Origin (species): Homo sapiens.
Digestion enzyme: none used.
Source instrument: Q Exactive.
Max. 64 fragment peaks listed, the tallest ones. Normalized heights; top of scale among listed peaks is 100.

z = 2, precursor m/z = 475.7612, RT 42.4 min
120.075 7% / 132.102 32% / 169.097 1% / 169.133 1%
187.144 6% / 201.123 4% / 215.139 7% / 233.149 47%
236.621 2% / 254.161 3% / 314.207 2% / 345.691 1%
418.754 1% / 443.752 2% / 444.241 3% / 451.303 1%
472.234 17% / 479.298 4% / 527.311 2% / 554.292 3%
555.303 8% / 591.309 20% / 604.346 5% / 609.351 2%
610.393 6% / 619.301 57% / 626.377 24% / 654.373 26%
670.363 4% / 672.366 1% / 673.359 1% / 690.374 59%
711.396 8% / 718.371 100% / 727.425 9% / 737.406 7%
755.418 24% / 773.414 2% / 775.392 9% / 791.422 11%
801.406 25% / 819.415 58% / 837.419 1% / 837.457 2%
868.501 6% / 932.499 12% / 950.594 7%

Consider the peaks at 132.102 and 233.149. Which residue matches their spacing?
The interval measures 101.047 and matches threonine (T), residue mass 101.048.

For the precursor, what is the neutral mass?
Mass (neutral) 949.508 Da, computed as (m/z − 1.00728) × 2.

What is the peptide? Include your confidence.
RPM[Oxidation]AFVTL
Match confidence: 0.99
Other candidates: -

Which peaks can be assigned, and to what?
- y1, 132.102
- int. VT, 201.123
- y2-H2O, 215.139
- y2, 233.149
- b4²⁺, 236.621
- b2, 254.161
- y3-H2O, 314.207
- a4, 444.241
- b4, 472.234
- b5-CH4SO, 555.303
- a5, 591.309
- b5, 619.301
- b6-CH4SO, 654.373
- a6, 690.374
- b6, 718.371
- b7-CH4SO, 755.418
- a7, 791.422
- b7-H2O, 801.406
- b7, 819.415

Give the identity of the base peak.
mz=718.371; ion=b6; description=the first 6 residues (RPMAFV), charge 1+

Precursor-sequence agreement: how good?
Since the calculated m/z is 475.7600, the error works out to +2.4 ppm.